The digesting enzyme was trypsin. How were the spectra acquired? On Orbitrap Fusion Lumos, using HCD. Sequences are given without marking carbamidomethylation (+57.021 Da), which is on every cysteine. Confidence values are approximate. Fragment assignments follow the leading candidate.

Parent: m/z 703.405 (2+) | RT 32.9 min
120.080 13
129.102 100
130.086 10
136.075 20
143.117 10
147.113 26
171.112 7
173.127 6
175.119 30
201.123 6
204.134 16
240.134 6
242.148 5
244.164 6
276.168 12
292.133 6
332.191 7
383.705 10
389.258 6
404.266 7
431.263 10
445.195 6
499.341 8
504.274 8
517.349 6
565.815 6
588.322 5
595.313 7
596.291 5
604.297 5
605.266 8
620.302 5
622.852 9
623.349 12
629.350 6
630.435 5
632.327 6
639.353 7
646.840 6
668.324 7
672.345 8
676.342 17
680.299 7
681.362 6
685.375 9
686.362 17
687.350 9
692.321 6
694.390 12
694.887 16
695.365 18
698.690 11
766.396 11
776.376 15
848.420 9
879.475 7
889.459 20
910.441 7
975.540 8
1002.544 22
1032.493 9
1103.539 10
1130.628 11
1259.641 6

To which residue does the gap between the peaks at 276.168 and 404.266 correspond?
The match is lysine (K): gap 128.098, residue mass 128.095.

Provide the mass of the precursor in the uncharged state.
1404.795 Da [(m/z − 1.00728) × 2].

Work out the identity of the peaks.
ion	m/z
y(1)	147.113
y(2)	204.134
y(3)	332.191
y(4)	431.263
y(7)	776.376
y(8)	889.459
y(9)	1002.544
y(10)	1130.628
y(10) 2+	565.815
y(11) 2+	639.353
b(2)	276.168
b(3)	404.266
b(4)	517.349
b(5)	630.435
b(8)	975.540
y(1)-H2O	129.102
y(1)-NH3	130.086
b(4)-H2O	499.341
prec-H2O 2+	694.390
prec-NH3 2+	694.887
immonium F	120.080

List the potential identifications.
KFKLITEDVQGK
Match probability: 99%

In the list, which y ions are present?
y1, y2, y3, y4, y7, y8, y9, y10 and y11.

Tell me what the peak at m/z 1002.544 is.
Peak m/z 1002.544 -> y(9): the last 9 residues (LITEDVQGK), charge 1+.

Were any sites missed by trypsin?
After K1 and K3; 2 in total.